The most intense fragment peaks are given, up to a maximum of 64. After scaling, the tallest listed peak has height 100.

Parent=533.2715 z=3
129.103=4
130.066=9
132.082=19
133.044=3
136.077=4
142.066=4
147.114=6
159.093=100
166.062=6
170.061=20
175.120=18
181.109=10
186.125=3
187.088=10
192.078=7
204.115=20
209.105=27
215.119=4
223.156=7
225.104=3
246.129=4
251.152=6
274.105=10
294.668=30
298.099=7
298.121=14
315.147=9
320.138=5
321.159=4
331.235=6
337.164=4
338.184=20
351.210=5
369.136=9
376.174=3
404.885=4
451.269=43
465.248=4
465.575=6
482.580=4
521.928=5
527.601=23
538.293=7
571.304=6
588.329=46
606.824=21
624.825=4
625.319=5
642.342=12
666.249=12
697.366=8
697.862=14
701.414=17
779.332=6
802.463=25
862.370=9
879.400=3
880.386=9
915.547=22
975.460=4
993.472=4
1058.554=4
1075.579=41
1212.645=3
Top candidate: WQAHC[Carbamidomethyl]LTLHIYR
Estimated probability: 0.99
PTMs: carbamidomethylation on C5
Formula: C73H108N22O17S
Error: -3.6 ppm
Matched intensity: 77%
Bond coverage: 10 of 11
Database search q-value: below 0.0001
Residues the ladder does not order: W1-Q2
Peak annotations: 133.04 [immonium C(cam)]; 136.08 [immonium Y]; 159.09 [immonium W]; 175.12 [y1]; 181.11 [AH-CO internal]; 209.11 [AH internal]; 223.16 [LH-CO internal]; 251.15 [LH internal]; 294.67 [y4++]; 298.10 [HC[Carbamidomethyl] internal]; 298.12 [b2-NH3]; 315.15 [b2]; 321.16 [y2-NH3]; 337.16 [QAH internal]; 338.18 [y2]; 351.21 [y5++]; 369.14 [AHC[Carbamidomethyl] internal]; 404.89 [y9+++]; 451.27 [y3]; 527.60 [p-NH3+++]; 538.29 [y8++]; 571.30 [y4-NH3]; 588.33 [y4]; 606.82 [y9++]; 642.34 [y10++]; 666.25 [b5-NH3]; 697.37 [y11-H2O++]; 697.86 [y11-NH3++]; 701.41 [y5]; 779.33 [b6-NH3]; 802.46 [y6]; 879.40 [b7-H2O]; 880.39 [b7-NH3]; 915.55 [y7]; 993.47 [b8-NH3]; 1058.55 [y8-NH3]; 1075.58 [y8]; 1212.65 [y9]

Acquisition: The protein sample was treated with trypsin for digestion. Measured on Orbitrap Exploris 480 (HCD).